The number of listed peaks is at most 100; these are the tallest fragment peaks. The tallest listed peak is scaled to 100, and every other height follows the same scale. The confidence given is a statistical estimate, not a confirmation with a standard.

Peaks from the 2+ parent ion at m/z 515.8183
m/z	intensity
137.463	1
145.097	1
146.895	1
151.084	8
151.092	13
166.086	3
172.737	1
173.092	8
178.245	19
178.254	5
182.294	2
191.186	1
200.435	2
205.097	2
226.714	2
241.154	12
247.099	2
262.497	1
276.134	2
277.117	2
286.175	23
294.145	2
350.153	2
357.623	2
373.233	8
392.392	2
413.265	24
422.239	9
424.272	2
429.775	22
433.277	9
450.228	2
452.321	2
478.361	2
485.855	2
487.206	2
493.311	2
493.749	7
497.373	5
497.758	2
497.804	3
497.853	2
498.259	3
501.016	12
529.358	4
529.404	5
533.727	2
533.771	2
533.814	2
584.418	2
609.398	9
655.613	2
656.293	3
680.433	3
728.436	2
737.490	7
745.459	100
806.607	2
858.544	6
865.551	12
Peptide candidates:
- TALPLLKQF: 99%
Monoisotopic mass: 1029.6223 Da
Mass error: -0.2 ppm
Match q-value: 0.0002
Measured neutral mass: 1029.622 Da
Order taken from the database: T1-A2, P4-L6
What each peak is:
745.459  y6
286.175  b3
429.775  y7++
865.551  b8
433.277  b8++
422.239  y3
609.398  b6
173.092  b2
373.233  y6++
737.490  b7
858.544  y7
166.086  y1
452.321  int. PLLK
276.134  y2-H2O
294.145  y2
728.436  y6-NH3
424.272  b8-H2O++
277.117  y2-NH3
145.097  a2

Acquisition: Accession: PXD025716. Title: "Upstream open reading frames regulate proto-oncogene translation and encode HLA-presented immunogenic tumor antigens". The sample originates from Homo sapiens. Sample details: material: CD34-enriched hematopoietic progenitor cells from mobilized blood; clinical group: benign (no hematological malignancy); extract: HLA class I peptides (W6/32 immunoaffinity); method: nano-LC-MS/MS, Orbitrap Fusion Lumos, CID, positive. Protease treatment was omitted before the peptides were measured. Fragmentation was carried out by CID.